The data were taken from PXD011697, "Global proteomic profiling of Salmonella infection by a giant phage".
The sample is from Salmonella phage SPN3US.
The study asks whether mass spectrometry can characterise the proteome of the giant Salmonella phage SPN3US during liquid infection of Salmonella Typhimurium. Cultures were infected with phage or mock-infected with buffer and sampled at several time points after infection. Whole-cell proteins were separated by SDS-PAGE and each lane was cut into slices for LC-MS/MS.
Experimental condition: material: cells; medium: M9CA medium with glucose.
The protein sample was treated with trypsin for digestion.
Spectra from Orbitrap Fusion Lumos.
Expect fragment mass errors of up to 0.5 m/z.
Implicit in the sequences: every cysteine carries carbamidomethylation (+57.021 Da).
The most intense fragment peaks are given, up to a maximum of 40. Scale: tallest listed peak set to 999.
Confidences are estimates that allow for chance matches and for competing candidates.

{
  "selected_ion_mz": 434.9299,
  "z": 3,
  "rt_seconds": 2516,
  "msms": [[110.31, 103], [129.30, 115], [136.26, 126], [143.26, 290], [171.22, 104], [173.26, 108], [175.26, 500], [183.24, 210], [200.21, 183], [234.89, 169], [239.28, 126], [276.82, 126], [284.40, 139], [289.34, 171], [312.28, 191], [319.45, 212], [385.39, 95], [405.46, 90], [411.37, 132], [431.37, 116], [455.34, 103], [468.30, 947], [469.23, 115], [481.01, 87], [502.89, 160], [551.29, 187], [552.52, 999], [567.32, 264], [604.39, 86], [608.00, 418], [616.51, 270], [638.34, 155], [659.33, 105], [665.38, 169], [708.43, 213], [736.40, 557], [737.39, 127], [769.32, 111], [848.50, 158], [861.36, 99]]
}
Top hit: AQVRPLAVGVHR
Estimated probability: 0.99
Mods: none; Elemental formula: C57H99N21O14; Share of listed intensity explained: 64%; Neutral mass: 1301.768 Da; Order taken from the database: none
Labelled peaks: immonium H 110.31, y(1) 175.26, b(2) 200.21, y(4)(2+) 234.89, b(5)(2+) 276.82, y(5)(2+) 284.40, y(2) 312.28, y(3) 411.37, b(4) 455.34, y(4) 468.30, y(4) M+1 469.23, y(9)(2+) 502.89, y(10)(2+) 552.52, y(5) 567.32, y(11)(2+) 616.51, y(6) 638.34, b(6) 665.38, b(7) 736.40, b(7) M+1 737.39, y(8) 848.50